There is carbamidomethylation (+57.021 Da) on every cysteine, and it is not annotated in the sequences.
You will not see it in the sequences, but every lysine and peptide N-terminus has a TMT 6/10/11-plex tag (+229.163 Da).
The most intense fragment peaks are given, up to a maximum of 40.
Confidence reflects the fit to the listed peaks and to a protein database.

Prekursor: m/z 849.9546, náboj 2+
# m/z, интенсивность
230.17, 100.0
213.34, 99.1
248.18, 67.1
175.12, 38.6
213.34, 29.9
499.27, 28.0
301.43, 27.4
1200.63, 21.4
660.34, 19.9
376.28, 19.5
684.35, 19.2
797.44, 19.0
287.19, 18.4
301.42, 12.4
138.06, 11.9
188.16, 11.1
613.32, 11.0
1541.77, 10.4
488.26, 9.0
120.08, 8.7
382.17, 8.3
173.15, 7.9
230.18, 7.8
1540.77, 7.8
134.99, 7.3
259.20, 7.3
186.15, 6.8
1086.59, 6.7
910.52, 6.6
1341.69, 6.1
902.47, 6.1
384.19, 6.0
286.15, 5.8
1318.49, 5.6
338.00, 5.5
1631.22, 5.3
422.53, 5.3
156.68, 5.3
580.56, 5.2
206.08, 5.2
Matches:
1. GPDNALLEATGGAAGR (99%)
Modified residues: only the fixed ones
Species: Mus musculus
Neutral mass: 1697.895 Da
Order not fixed by the main ion series: P2-D3, A9-T10, G11-G15
Ions assigned: whole tag = 230.17, y1 = 175.12, b3 = 499.27, y13 = 1200.63, y8 = 660.34, b5 = 684.35, b6 = 797.44, b1 = 287.19, b4 = 613.32, y6 = 488.26, a1 = 259.20, y12 = 1086.59, b7 = 910.52, y10 = 902.47, y3-NH3 = 286.15

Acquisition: Taxon: Mus musculus. Sample conditions: run type: fraction series; material: hippocampus; time: 12 months of age; extract: RIPA-insoluble fraction (8 M urea, 2% SDS); tmt mix: wild type and N40K transgenic; fraction: 34. Protein digestion was performed with trypsin. Data were collected with HCD fragmentation on Q Exactive HF.